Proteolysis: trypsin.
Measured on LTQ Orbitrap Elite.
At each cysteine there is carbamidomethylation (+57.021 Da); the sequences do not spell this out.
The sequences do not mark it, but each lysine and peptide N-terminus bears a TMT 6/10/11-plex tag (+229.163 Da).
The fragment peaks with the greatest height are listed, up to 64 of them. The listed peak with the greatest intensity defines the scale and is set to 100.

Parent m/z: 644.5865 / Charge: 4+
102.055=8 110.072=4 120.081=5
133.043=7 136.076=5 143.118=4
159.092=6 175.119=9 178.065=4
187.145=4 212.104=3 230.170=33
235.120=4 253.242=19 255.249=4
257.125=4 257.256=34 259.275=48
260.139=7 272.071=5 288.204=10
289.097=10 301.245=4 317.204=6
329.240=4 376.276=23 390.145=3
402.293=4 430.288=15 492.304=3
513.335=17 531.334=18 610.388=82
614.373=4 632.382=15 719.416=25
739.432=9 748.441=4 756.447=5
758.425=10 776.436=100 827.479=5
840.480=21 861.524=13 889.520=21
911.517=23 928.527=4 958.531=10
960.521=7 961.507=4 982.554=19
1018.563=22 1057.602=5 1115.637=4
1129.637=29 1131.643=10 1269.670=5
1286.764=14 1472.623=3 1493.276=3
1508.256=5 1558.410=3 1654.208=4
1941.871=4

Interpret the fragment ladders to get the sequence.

Converting the precursor at m/z 644.5865 (4+) to neutral mass gives 2574.317 Da.

y ladder, read from the C-terminal end, beginning with water plus a proton (19.018):
y1 376.276: +357.258 = K(+229.16)
y2 513.335: +137.059 = H
y3 610.388: +97.053 = P
y4 739.432: +129.044 = E
y5 840.480: +101.048 = T
y6 911.517: +71.037 = A
y7 982.554: +71.037 = A
y9 1269.670: +287.116 = a gap (could be T + W, in either order)
Spacing between the final y ion and MH+: 1305.65 = a gap that this step does not resolve

b ladder (N-terminus first), start = proton (1.007):
b1 317.204: +316.197 = S with the terminal +229.16
b2 430.288: +113.084 = L/I
b3 531.334: +101.046 = T
b4 632.382: +101.048 = T
b5 719.416: +87.034 = S
b6 776.436: +57.020 = G
b7 889.520: +113.084 = L/I
b8 1018.563: +129.043 = E

b 1018.563 plus y 1269.670 differs from the neutral mass plus two protons by 288.10 = a gap (could be C(+57.02) + Q, in either order)

Sequence with mass gaps: SLTTSGLE<gap 288.10><gap 287.116>AATEPHK. Read L as L or I.

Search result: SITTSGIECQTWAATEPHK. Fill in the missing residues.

C(+57.02)Q weighs 288.089, for the gap of 288.10.
TW weighs 287.127, for the gap of 287.116.
Total: 2574.315 Da calculated, 2574.317 Da from the precursor.

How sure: 0.99
Peak assignments: 376.276 = y1, 513.335 = y2, 610.388 = y3, 739.432 = y4, 840.480 = y5, 911.517 = y6, 982.554 = y7, 1269.670 = y9, 317.204 = b1, 430.288 = b2, 531.334 = b3, 632.382 = b4, 719.416 = b5, 776.436 = b6, 889.520 = b7, 1018.563 = b8, 614.373 = b4-H2O, 758.425 = b6-H2O, 402.293 = a2, 748.441 = a6, 861.524 = a7, 235.120 = internal-PH, 289.097 = internal-CQ, 390.145 = internal-CQT, 102.055 = imm E, 110.072 = imm H, 133.043 = imm C(cam), 159.092 = imm W, 230.170 = tag ion